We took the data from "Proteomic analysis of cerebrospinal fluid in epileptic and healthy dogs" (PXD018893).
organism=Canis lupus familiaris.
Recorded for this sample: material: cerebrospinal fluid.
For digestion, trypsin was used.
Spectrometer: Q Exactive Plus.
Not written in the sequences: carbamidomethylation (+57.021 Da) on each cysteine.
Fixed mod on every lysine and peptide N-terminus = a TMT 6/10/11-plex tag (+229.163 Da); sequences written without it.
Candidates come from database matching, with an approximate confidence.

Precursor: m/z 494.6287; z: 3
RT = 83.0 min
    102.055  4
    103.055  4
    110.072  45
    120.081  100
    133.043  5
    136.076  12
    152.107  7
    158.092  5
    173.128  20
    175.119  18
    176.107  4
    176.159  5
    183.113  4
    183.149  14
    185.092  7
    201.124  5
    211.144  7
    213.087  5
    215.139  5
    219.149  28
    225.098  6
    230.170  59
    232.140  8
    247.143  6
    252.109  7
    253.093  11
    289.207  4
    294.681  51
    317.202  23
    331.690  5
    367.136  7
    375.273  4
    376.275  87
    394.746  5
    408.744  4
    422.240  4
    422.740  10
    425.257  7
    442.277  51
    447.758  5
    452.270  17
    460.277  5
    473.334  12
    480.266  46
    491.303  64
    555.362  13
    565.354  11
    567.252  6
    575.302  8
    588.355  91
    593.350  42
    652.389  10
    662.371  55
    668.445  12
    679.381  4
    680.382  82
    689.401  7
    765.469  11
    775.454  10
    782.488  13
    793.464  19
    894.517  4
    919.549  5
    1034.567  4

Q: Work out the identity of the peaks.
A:
* 376.275 = y1
* 491.303 = y2
* 588.355 = y3
* 294.681 = y3++
* 689.401 = y4
* 317.202 = b1
* 480.266 = b2
* 593.350 = b3
* 680.382 = b4
* 793.464 = b5
* 894.517 = b6
* 662.371 = b4-H2O
* 775.454 = b5-H2O
* 289.207 = a1
* 452.270 = a2
* 565.354 = a3
* 652.389 = a4
* 765.469 = a5
* 173.128 = internal LS-CO
* 183.113 = internal LS-H2O
* 185.092 = internal PD-CO
* 201.124 = internal LS
* 213.087 = internal PD
* 215.139 = internal LT
* 136.076 = Imm-Y
* 230.170 = whole tag

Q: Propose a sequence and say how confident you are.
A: SYLSLTPDK
Match probability: 90%

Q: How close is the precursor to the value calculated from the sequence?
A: Calc. m/z 494.6254, error +6.7 ppm.